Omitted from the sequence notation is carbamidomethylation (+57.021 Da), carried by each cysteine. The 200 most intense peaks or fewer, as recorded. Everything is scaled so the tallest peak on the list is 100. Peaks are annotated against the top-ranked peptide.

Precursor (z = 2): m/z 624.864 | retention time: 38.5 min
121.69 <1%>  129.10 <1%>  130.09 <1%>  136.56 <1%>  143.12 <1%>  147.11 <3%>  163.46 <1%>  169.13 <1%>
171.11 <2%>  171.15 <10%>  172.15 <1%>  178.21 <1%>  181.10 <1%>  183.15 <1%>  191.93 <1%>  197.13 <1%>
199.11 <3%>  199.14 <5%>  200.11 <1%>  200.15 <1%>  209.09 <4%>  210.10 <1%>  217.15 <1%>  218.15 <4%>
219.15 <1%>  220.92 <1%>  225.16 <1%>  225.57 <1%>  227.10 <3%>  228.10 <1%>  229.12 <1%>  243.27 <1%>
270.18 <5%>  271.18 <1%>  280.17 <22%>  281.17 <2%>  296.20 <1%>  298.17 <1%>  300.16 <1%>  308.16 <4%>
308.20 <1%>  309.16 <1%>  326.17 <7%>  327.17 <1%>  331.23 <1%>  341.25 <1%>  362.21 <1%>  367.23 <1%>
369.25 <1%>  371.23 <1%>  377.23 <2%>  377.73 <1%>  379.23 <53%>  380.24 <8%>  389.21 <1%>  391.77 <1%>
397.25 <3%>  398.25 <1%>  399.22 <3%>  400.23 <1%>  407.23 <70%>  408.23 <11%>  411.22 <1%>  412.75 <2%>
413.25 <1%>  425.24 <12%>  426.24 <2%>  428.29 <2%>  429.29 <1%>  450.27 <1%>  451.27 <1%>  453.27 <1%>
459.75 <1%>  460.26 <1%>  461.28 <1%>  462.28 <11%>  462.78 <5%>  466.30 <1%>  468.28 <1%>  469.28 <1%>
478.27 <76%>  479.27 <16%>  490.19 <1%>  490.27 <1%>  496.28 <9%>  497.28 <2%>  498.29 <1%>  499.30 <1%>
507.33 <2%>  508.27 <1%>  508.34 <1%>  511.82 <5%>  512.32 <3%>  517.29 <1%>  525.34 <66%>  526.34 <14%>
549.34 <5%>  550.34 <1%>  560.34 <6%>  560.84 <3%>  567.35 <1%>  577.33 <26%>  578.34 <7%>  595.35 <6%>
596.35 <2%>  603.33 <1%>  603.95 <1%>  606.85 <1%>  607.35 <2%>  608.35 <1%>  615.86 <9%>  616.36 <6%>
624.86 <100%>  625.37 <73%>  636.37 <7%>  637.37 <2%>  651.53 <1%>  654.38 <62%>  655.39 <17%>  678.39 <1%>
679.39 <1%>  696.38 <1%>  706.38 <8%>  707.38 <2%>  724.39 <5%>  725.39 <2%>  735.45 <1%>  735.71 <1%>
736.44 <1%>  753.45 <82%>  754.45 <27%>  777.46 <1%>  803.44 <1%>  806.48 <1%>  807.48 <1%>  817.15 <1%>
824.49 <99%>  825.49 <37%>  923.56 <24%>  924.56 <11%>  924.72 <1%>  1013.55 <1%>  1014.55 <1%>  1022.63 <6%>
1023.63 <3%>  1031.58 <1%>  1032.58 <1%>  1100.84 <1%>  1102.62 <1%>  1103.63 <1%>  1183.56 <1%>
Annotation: 147.11 = y1 +K, 218.15 = y2 +A, 331.23 = y3 +L, 428.29 = y4 +P, 525.34 = y5 +P, 654.38 = y6 +E, 753.45 = y7 +V, 377.23 = y7 2+, 824.49 = y8 +A, 412.75 = y8 2+, 923.56 = y9 +V, 462.28 = y9 2+, 1022.63 = y10 +V, 511.82 = y10 2+, 560.34 = y11 2+ +P, 227.10 = b2 +EP, 326.17 = b3 +V, 425.24 = b4 +V, 496.28 = b5 +A, 595.35 = b6 +V, 724.39 = b7 +E, 1031.58 = b10 +PPL, 1102.62 = b11 +A, 129.10 = y1-H2O, 130.09 = y1-NH3, 636.37 = y6-H2O, 806.48 = y8-H2O, 209.09 = b2-H2O, 308.16 = b3-H2O, 407.23 = b4-H2O, 478.27 = b5-H2O, 577.33 = b6-H2O, 706.38 = b7-H2O, 199.11 = a2, 298.17 = a3, 397.25 = a4, 468.28 = a5, 567.35 = a6, 615.86 = p-H2O 2+, 624.86 = p 2+, 143.12 = internal VA-CO, 169.13 = internal PV-CO, 171.11 = internal VA, 171.15 = internal VV-CO, 197.13 = internal PV, 199.14 = internal VV, 229.12 = internal VE, 270.18 = internal VVA, 296.20 = internal PVV, 300.16 = internal AVE, 308.20 = internal PPL, 367.23 = internal PVVA, 369.25 = internal VVAV, 379.23 = internal PPLA, 399.22 = internal VAVE, 466.30 = internal PVVAV, 172.15 = internal VV-CO M+1, 200.11 = a2 M+1, 200.15 = internal VV M+1, 210.10 = b2-H2O M+1, 219.15 = y2 M+1, 228.10 = b2 M+1, 271.18 = internal VVA M+1, 309.16 = b3-H2O M+1, 327.17 = b3 M+1, 377.73 = y7 2+ M+1, 380.24 = internal PPLA M+1, 398.25 = a4 M+1, 400.23 = internal VAVE M+1, 408.23 = b4-H2O M+1, 413.25 = y8 2+ M+1, 426.24 = b4 M+1, 429.29 = y4 M+1, 462.78 = y9 2+ M+1, 469.28 = a5 M+1, 479.27 = b5-H2O M+1, 497.28 = b5 M+1, 512.32 = y10 2+ M+1, 526.34 = y5 M+1, 560.84 = y11 2+ M+1, 578.34 = b6-H2O M+1, 596.35 = b6 M+1, 616.36 = p-H2O 2+ M+1, 625.37 = p 2+ M+1, 637.37 = y6-H2O M+1, 655.39 = y6 M+1, 707.38 = b7-H2O M+1, 725.39 = b7 M+1, 754.45 = y7 M+1, 807.48 = y8-H2O M+1, 825.49 = y8 M+1, 924.56 = y9 M+1, 1023.63 = y10 M+1, 1032.58 = b10 M+1, 1103.63 = b11 M+1
Sequence: EPVVAVEPPLAK [99%]
Elemental formula: C58H97N13O17
Explained intensity: 95%
Backbone bonds with an ion: 11 of 11
Precursor neutral mass: 1247.713 Da
Stretches of unproven order: none

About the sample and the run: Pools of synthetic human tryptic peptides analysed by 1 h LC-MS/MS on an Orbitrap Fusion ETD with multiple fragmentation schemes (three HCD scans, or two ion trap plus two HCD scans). Conditions of this sample: run type: standard. Fragmentation technique: HCD. Source: synthetic peptides.